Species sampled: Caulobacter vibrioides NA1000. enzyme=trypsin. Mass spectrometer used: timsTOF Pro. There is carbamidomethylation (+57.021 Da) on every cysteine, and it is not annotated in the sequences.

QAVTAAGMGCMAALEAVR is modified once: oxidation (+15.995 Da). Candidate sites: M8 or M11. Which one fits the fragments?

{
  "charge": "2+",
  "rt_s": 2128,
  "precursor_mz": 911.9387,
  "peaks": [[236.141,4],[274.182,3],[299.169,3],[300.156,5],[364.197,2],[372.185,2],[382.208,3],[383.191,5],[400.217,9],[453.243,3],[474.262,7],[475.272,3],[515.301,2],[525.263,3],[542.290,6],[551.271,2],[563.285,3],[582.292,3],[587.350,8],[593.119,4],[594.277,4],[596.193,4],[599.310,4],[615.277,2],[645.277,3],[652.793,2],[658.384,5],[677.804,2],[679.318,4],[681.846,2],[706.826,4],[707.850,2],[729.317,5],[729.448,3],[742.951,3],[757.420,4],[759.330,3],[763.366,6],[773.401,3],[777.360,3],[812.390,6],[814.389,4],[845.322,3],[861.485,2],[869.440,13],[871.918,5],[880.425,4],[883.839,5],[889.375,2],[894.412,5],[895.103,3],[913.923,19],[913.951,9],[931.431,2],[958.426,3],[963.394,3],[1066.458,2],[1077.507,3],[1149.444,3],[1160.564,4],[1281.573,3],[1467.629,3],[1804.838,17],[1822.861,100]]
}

Agreement with b10 at 963.394 and y10 at 1077.507 is found for M8 but not for M11. Assigned site M8: QAVTAAGM[+15.9949]GCMAALEAVR.

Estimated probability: 99%
Interpreted peaks:
274.182,y2
474.262,y4
587.350,y5
658.384,y6
1077.507,y10
1281.573,y12
812.390,y16²⁺
299.169,b3
400.217,b4
542.290,b6
599.310,b7
963.394,b10
382.208,b4-H2O
383.191,b4-NH3
453.243,b5-H2O
525.263,b6-NH3
582.292,b7-NH3
729.317,b8-NH3
300.156,int. EAV